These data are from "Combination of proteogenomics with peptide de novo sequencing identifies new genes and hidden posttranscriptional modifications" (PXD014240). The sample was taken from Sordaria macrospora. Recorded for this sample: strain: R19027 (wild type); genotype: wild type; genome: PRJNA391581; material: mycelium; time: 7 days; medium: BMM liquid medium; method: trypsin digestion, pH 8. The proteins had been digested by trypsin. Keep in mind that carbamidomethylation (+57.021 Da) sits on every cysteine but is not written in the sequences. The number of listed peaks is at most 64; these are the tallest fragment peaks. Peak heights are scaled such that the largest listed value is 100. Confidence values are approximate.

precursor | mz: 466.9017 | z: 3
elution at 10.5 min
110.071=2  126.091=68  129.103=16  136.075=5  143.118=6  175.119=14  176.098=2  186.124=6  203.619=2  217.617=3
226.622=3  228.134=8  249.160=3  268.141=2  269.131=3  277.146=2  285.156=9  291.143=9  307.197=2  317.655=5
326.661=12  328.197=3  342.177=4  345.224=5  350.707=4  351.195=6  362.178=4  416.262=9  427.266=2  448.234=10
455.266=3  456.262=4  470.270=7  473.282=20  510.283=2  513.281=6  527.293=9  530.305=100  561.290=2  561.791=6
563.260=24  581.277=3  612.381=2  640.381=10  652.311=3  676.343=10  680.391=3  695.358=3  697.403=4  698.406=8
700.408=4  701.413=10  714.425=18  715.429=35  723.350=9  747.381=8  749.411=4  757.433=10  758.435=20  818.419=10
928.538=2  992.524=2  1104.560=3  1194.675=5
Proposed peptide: RGHTEAAIDLCR (high, 99%)
Modifications: only the fixed ones
Formula: C56H95N21O19S
Monoisotopic mass: 1397.6834 Da
Precursor mass error: -0.1 ppm
Bond coverage: 8 of 11
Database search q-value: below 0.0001
Taxon: Sordaria macrospora
Order not shown by the fragments: R1-H3, L10-C11
Assigned peaks:
| m/z | ion |
|---|---|
| 175.119 | y1 |
| 448.234 | y3 |
| 563.260 | y4 |
| 676.343 | y5 |
| 747.381 | y6 |
| 818.419 | y7 |
| 176.098 | b3++ |
| 226.622 | b4++ |
| 581.277 | b5 |
| 291.143 | b5++ |
| 652.311 | b6 |
| 326.661 | b6++ |
| 723.350 | b7 |
| 362.178 | b7++ |
| 217.617 | b4-H2O++ |
| 317.655 | b6-H2O++ |
| 695.358 | a7 |
| 110.071 | immonium H |